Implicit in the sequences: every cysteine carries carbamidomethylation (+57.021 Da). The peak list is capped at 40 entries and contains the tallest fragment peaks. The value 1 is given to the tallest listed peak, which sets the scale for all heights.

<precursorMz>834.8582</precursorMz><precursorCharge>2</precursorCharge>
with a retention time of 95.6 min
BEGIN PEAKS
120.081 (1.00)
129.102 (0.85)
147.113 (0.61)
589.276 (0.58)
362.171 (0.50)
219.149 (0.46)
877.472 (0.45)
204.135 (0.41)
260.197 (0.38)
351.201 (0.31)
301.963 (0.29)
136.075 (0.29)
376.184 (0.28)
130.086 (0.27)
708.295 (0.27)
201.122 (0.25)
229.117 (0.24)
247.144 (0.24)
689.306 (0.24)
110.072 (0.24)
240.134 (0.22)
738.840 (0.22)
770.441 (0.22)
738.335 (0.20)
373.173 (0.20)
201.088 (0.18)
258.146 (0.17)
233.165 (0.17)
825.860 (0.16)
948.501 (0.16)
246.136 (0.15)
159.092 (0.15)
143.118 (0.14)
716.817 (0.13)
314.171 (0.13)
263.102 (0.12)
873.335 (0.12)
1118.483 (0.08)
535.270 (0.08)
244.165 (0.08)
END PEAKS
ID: KEDYFLCCW(+15.99)FGK [fairly high, 90%]
Modifications: oxidation on W9
Monoisotopic mass: 1667.7112 Da
Mass error: -5.6 ppm
Matched intensity: 43%
Backbone bonds with an ion: 6 of 11
Measured neutral mass: 1667.702 Da
What each peak is:
* 120.081 = imm(F)
* 129.102 = y1-H2O
* 147.113 = y1
* 204.135 = y2
* 351.201 = y3
* 136.075 = imm(Y)
* 130.086 = y1-NH3
* 240.134 = b2-H2O
* 373.173 = b3
* 258.146 = b2
* 825.860 = p-H2O^2
* 159.092 = imm(W)
* 873.335 = y6
* 535.270 = y4-H2O

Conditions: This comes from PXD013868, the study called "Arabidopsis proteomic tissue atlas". The sample was prepared from Arabidopsis thaliana. Sample conditions: strain: Columbia-0; genotype: wild type. The digestion used trypsin. Mass spectrometer Q Exactive HF, fragmentation HCD.